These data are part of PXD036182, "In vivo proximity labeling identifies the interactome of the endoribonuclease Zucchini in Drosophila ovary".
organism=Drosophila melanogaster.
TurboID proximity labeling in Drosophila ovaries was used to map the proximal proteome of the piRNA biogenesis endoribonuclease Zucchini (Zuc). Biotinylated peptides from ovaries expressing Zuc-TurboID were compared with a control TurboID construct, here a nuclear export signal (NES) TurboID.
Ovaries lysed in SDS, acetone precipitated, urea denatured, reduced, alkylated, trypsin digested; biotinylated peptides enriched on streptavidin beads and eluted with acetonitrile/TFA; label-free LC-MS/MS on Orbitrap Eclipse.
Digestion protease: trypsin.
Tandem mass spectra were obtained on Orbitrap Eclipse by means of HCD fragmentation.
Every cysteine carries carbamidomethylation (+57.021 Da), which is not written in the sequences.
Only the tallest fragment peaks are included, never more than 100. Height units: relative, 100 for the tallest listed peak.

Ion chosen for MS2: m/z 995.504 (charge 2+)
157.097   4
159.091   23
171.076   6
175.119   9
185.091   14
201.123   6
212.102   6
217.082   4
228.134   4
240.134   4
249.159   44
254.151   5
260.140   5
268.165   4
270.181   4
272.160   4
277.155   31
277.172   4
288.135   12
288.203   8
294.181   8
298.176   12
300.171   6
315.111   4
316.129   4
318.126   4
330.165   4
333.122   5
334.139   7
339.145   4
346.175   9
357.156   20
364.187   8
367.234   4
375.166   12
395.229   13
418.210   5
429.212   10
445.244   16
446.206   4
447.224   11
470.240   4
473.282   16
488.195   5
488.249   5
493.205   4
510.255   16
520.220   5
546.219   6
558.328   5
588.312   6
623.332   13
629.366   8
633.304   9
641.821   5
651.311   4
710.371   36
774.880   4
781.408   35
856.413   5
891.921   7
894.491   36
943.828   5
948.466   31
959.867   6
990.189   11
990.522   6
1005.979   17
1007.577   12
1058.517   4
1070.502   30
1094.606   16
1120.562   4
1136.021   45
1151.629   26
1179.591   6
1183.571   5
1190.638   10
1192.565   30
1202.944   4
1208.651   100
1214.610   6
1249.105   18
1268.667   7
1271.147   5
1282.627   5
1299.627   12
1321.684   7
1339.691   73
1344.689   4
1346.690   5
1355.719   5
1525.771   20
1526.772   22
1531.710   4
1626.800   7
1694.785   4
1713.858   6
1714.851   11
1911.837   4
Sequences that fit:
* LYSTWMGGSILASLDTFK, 0.99
Chemical formula: C92H140N20O27S
Calculated mass: 1988.9918 Da
Intensity explained: 56%
Cleavages seen: 14 of 17
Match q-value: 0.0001
Protein match: Actin-related protein 1 (Arp1, P45889)
Species: Drosophila melanogaster
Neutral mass: 1988.993 Da
Fragment matches: 159.091 = imm. W, 201.123 = int. SI, 217.082 = int. DT, 249.159 = a2+, 254.151 = int. LAS-H2O, 260.140 = int. TW-CO, 272.160 = int. LAS, 277.155 = b2+, 288.135 = int. TW, 294.181 = y2+, 318.126 = int. WM, 330.165 = int. LDT, 333.122 = int. MGGS, 346.175 = b3-H2O+, 357.156 = int. STW-H2O, 364.187 = b3+, 375.166 = int. STW, 395.229 = y3+, 447.224 = b4-H2O+, 510.255 = y4+, 633.304 = b5-H2O+, 651.311 = b5+, 710.371 = y6+, 781.408 = y7+, 894.491 = y8+, 1007.577 = y9+, 1094.606 = y10+, 1151.629 = y11+, 1190.638 = y12-H2O+, 1208.651 = y12+, 1321.684 = y13-H2O+, 1339.691 = y13+, 1525.771 = y14+, 1526.772 = y14+ isotope, 1713.858 = y16+, 1714.851 = y16+ isotope